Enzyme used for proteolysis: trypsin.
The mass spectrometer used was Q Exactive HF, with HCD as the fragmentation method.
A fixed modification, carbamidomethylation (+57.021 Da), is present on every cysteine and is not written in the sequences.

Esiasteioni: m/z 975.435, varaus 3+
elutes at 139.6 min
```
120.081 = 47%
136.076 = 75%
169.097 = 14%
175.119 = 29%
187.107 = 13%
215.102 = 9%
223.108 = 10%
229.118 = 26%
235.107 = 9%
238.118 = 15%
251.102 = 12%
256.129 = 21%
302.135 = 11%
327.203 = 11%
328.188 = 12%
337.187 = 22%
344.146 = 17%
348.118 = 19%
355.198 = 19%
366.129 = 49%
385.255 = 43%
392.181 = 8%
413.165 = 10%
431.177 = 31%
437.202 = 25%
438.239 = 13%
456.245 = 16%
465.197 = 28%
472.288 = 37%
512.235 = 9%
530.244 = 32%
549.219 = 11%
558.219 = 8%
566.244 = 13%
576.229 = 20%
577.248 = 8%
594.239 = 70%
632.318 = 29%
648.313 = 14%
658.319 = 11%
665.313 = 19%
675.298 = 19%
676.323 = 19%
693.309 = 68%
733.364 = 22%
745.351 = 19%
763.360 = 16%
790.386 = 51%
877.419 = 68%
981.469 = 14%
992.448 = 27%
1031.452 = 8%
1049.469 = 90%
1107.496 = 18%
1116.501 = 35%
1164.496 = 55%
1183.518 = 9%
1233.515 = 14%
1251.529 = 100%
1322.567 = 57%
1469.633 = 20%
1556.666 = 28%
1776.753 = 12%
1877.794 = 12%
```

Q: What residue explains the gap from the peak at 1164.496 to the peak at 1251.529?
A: The gap amounts to 87.033; the matching residue is serine (S) at residue mass 87.032.

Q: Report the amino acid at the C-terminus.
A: Arginine [R].

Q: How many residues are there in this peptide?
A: Peptide length = 28 residues.

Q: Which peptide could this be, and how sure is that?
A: YSDVEVPASVTGYSFASDGDSGTCSPLR (confident, 99%)

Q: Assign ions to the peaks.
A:
ion	m/z
y12	1251.529
y10	1049.469
immonium Y	136.076
b5	594.239
b6	693.309
y8	877.419
y13	1322.567
y11	1164.496
y7	790.386
b3	366.129
immonium F	120.081
y3	385.255
y4	472.288
y22++	1116.501
int(SDVE)	431.177
y5	632.318
y1	175.119
y15	1556.666
b4	465.197
y9	992.448
int(VE)	229.118
a4	437.202
y6	733.364
int(PAS)	256.129
y14	1469.633
b5-H2O	576.229
a6	665.313
int(VPAS)	355.198
b6-H2O	675.298
b3-H2O	348.118
y22-H2O++	1107.496
int(DVE)	344.146
int(PASVT)	456.245
int(PAS-H2O)	238.118
int(PA)	169.097
y12-H2O	1233.515
int(SV)	187.107
a5	566.244
y18	1877.794
y17	1776.753
int(VEV)	328.188
b2	251.102
int(SDV)	302.135
a2	223.108
int(SF)	235.107
int(DV)	215.102
y10-H2O	1031.452

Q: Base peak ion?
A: For m/z 1251.529, the assignment is y12: the last 12 residues (SDGDSGTCSPLR), charge 1+.

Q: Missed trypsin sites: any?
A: None were missed.

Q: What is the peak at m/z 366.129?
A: The annotation at m/z 366.129 is b3, which stands for the first 3 residues (YSD), charge 1+.

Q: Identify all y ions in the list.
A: y1, y3, y4, y5, y6, y7, y8, y9, y10, y11, y12, y13, y14, y15, y17, y18 and y22.